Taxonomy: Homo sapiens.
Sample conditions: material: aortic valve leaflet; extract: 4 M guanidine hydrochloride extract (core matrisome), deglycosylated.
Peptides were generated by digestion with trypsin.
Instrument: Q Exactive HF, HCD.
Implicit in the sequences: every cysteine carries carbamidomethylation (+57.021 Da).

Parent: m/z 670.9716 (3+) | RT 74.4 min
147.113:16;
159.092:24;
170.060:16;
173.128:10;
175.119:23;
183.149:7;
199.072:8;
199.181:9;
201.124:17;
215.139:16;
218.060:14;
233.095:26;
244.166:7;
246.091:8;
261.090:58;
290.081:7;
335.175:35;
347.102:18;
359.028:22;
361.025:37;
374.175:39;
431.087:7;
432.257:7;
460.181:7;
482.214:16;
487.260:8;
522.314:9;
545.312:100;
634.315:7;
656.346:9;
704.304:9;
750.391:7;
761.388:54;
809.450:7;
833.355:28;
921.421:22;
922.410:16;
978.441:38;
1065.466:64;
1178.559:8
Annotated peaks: 147.113 -> y1; 173.128 -> internal-LS-28; 201.124 -> internal-LS; 218.060 -> internal-GC; 233.095 -> a2; 261.090 -> b2; 290.081 -> internal-CE; 335.175 -> y3; 347.102 -> internal-GCE; 374.175 -> b3; 487.260 -> b4; 545.312 -> y5; 656.346 -> y6-18; 704.304 -> b6; 761.388 -> y7; 833.355 -> b7; 921.421 -> y8; 978.441 -> y9; 1065.466 -> y10; 1178.559 -> y11
Suggested sequence: MELLGCELSGCSEPLGMK - 0.99
Molecular formula: C82H139N21O29S4
Monoisotopic mass: 2009.8930 Da
Precursor mass error: -0.0 ppm
Bond coverage: 12 of 17
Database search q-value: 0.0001
Neutral mass: 2009.893 Da